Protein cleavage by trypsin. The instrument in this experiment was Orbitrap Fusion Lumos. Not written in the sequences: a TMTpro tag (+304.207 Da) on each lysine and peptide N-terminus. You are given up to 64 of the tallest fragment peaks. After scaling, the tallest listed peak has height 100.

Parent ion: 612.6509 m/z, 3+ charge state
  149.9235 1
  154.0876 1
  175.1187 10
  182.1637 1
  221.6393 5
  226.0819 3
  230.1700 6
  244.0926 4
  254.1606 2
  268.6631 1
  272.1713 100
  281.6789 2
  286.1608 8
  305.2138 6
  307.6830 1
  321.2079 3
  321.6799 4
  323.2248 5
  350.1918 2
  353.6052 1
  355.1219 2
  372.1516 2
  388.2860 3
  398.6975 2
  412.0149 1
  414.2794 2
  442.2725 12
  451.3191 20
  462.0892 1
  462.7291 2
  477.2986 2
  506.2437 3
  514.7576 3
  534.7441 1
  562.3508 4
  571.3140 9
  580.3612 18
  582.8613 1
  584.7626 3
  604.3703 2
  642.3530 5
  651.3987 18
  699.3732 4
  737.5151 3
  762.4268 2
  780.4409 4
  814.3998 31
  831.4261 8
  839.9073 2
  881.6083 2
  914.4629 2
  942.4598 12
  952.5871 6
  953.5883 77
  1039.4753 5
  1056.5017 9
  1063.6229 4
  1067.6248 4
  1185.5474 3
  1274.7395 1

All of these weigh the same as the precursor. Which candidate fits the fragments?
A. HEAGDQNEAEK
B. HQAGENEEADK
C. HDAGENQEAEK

A

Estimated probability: 0.99
Explained peaks:
b1 2+ 221.6393
internal AGD 244.0926
y2-H2O 2+ 281.6789
b2 2+ 286.1608
cleaved tag 305.2138
b3 2+ 321.6799
b4 2+ 350.1918
internal QNE 372.1516
b5-H2O 2+ 398.6975
a1 414.2794
b1 442.2725
y1 451.3191
b6-H2O 2+ 462.7291
y2-H2O 562.3508
b2 571.3140
y2 580.3612
b8-NH3 2+ 584.7626
b3 642.3530
y3 651.3987
b4 699.3732
y4-H2O 762.4268
y4 780.4409
b5 814.3998
a6 914.4629
b6 942.4598
b7-NH3 1039.4753
b7 1056.5017
b8 1185.5474